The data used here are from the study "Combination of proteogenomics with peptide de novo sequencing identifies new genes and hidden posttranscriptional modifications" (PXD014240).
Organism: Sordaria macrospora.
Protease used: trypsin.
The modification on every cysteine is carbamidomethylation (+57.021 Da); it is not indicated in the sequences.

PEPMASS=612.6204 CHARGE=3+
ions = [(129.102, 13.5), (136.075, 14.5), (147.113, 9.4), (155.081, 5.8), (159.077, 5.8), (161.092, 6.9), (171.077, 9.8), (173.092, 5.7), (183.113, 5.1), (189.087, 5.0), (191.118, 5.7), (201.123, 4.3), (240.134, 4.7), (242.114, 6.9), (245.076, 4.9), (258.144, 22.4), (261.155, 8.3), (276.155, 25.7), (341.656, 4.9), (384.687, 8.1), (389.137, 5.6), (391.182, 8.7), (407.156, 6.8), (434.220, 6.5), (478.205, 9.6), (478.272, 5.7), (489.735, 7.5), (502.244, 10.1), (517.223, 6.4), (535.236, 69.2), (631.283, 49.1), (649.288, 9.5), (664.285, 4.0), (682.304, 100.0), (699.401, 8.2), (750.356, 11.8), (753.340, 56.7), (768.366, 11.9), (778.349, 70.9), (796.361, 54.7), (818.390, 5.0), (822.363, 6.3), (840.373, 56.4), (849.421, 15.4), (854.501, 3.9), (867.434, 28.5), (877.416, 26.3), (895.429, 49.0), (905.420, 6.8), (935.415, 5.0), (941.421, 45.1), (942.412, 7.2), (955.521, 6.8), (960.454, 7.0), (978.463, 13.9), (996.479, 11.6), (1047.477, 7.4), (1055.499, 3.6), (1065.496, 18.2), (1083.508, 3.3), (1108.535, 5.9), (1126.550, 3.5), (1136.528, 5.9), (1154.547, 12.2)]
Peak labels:
* 129.102 = y1-H2O+
* 136.075 = imm. Y
* 147.113 = y1+
* 159.077 = int SA
* 161.092 = int TS-CO
* 171.077 = int TS-H2O
* 173.092 = a2+
* 183.113 = int VT-H2O
* 189.087 = int TS
* 201.123 = int VT
* 245.076 = int DE
* 258.144 = y2-H2O+
* 276.155 = y2+
* 341.656 = y6++
* 391.182 = y3+
* 407.156 = int FGSD
* 489.735 = b8-H2O++
* 502.244 = b4-H2O+
* 517.223 = y5-H2O+
* 535.236 = y5+
* 631.283 = b5-H2O+
* 649.288 = b5+
* 682.304 = y6+
* 753.340 = y7+
* 768.366 = a6+
* 778.349 = b6-H2O+
* 796.361 = b6+
* 818.390 = y14++
* 822.363 = y8-H2O+
* 840.373 = y8+
* 867.434 = a7+
* 877.416 = b7-H2O+
* 895.429 = b7+
* 941.421 = y9+
* 978.463 = b8-H2O+
* 996.479 = b8+
* 1065.496 = b9-H2O+
* 1083.508 = b9+
* 1126.550 = a10+
* 1136.528 = b10-H2O+
* 1154.547 = b10+
Proposed peptide: EAYREFVTSAFGSDEK (99%)
Elemental formula: C81H118N20O29
Intensity explained: 85%
Backbone bonds with an ion: 11 of 15
Protein's organism: Sordaria macrospora
Order taken from the database: E1-A2, Y3-E5, G12-S13